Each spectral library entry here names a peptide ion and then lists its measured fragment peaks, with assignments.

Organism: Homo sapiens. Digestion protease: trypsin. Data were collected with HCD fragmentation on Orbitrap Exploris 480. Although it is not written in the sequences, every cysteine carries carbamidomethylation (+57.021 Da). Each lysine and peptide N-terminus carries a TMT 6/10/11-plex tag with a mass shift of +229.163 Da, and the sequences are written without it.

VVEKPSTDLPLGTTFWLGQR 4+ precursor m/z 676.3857
110.071 93
115.088 66
120.080 626 imm. F
136.076 232
151.637 58
153.240 64
159.092 73 imm. W
160.933 56
175.119 113 y1+
183.149 101
199.106 62
227.103 56
227.835 76
230.171 388 tag ion
248.182 154
286.604 62
360.198 93 y3+
364.221 118
369.464 70
376.277 321
457.810 230 b4++
473.279 82 y4+
504.336 108
505.767 72
506.332 64 b5++
539.337 83 b3-H2O+
613.360 98
614.354 68
657.382 115
657.886 999 b8++
659.366 205 y5+
714.425 460 b9++
805.481 70
806.431 112 y6+
900.513 131
1065.553 112 y9+
1066.538 104
1932.541 88
How sure: 99%